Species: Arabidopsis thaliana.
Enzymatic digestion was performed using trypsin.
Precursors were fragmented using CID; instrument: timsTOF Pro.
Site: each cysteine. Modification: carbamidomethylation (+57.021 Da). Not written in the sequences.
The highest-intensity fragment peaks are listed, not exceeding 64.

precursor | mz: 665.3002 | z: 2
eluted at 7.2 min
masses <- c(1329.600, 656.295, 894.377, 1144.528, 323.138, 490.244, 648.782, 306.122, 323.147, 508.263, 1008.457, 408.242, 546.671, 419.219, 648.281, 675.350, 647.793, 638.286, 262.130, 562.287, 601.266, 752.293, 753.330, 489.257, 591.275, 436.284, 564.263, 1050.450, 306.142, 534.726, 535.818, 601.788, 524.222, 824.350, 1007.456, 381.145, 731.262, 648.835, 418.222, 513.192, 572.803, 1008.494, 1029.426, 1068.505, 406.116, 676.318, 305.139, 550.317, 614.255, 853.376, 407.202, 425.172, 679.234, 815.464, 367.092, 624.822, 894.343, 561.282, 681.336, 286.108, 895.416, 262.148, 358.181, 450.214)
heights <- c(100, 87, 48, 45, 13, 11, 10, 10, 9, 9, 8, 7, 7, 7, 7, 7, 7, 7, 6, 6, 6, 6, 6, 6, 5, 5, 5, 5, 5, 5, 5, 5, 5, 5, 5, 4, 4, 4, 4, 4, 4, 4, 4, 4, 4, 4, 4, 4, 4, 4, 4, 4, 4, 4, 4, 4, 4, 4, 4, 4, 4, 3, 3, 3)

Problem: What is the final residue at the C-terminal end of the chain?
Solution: K (lysine).

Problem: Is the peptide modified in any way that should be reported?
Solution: Modifications to report: none.

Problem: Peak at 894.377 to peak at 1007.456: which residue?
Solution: Observed difference: 113.079. Matching residue: leucine or isoleucine (L/I). Residue mass: 113.084.

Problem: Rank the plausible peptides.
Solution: QGHLAADCTNDK [0.99]

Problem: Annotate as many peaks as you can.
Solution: 305.139 (b(3)-H2O); 306.122 (b(3)-NH3); 323.147 (b(3)); 358.181 (y(3)-H2O); 418.222 (b(4)-H2O); 489.257 (b(5)-H2O); 490.244 (b(5)-NH3); 534.726 (b(10)++); 561.282 (b(6)-NH3); 601.266 (y(11)++); 656.295 (precursor-H2O++); 676.318 (b(7)-NH3); 752.293 (y(6)); 853.376 (b(8)); 894.377 (y(8)); 1007.456 (y(9)); 1050.450 (b(10)-H2O); 1144.528 (y(10)); 1329.600 (precursor)

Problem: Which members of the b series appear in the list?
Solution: b3, b8 and b10.

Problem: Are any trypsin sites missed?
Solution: No site was missed.